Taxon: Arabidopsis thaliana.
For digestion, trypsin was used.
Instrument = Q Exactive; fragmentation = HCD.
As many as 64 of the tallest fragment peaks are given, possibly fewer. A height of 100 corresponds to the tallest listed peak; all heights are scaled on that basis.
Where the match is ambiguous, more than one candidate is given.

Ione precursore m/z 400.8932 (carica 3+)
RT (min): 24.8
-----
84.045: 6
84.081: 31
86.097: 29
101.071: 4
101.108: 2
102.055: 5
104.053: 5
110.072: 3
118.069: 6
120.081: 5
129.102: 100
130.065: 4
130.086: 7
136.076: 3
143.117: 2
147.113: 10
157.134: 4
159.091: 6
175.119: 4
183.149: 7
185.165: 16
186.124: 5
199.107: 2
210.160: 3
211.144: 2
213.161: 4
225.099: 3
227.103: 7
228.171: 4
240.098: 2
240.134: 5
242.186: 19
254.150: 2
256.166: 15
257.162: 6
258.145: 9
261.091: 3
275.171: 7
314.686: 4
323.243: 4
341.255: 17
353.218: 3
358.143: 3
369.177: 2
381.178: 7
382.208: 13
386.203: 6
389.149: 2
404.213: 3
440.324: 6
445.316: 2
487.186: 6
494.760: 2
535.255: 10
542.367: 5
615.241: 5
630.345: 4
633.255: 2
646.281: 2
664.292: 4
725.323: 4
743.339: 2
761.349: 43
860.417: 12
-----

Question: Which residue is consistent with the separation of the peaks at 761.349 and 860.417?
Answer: The interval measures 99.068 and matches valine (V), residue mass 99.068.

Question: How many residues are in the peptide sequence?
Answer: Peptide length = 10 residues.

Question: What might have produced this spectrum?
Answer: VLKVPEMEQK 99%

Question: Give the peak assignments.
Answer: 84.045 (Imm-E-H2O); 84.081 (Imm-K-NH3); 86.097 (Imm-L/I); 101.071 (Imm-Q); 101.108 (Imm-K); 102.055 (Imm-E); 104.053 (Imm-M); 129.102 (y1-H2O); 130.086 (y1-NH3); 147.113 (y1); 185.165 (a2); 213.161 (b2); 257.162 (y2-H2O); 258.145 (y2-NH3); 275.171 (y2); 323.243 (b3-H2O); 341.255 (b3); 358.143 (int PEM); 381.178 (y6 2+); 386.203 (y3-H2O); 389.149 (int MEQ); 404.213 (y3); 440.324 (b4); 487.186 (int PEME); 494.760 (y8 2+); 535.255 (y4); 615.241 (int PEMEQ); 646.281 (y5-H2O); 664.292 (y5); 743.339 (y6-H2O); 761.349 (y6); 860.417 (y7)

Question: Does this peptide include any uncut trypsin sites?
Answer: The peptide has 1, after K3.